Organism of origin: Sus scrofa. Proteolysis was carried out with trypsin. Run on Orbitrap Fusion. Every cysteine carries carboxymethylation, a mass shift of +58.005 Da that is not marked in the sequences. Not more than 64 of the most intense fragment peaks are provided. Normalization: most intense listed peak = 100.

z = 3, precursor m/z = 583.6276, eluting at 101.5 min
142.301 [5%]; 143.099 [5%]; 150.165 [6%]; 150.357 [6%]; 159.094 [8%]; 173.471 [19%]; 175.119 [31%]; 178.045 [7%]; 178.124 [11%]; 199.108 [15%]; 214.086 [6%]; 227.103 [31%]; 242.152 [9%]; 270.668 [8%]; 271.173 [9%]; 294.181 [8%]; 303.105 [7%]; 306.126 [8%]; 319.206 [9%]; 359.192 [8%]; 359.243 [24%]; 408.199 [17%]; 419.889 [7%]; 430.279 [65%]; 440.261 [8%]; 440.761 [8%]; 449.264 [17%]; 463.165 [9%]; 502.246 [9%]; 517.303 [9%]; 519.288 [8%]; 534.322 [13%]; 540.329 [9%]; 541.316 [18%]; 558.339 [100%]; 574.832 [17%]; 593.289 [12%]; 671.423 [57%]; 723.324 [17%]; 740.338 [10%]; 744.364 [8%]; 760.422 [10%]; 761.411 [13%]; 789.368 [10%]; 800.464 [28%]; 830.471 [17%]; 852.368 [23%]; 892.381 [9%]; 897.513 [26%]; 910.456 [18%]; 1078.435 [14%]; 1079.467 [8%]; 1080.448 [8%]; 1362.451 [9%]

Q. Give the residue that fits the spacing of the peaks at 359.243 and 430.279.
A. The spacing comes out at 71.036. That corresponds to alanine (A), residue mass 71.037.

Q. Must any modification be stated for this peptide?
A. Yes. Modification entry: oxidation on M3.

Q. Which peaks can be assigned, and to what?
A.
ion	m/z
y1+ +R	175.119
y3+ +AL	359.243
y4+ +A	430.279
y5+ +Q	558.339
y6+ +I	671.423
y7+ +E	800.464
y8+ +P	897.513
y8++	449.264
b3+ +LFM[+15.9949]	408.199
b5+ +WE	723.324
b6+ +E	852.368
y2-NH3+	271.173
y5-NH3+	541.316
y8-H2O++	440.261
int EP-CO	199.108
int EP	227.103
int IQ	242.152
int M[+15.9949]WE	463.165
immonium W	159.094
y8-H2O++ isotope	440.761

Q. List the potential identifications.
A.
- LFM[+15.9949]WEEPEIQAALR: almost certain, 99%

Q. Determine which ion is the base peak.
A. m/z 558.339 is assigned as y5+, that is, the last 5 residues (QAALR), charge 1+.

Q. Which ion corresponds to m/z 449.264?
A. m/z: 449.264 | Ion: y8++ | Description: the last 8 residues (PEIQAALR), charge 2+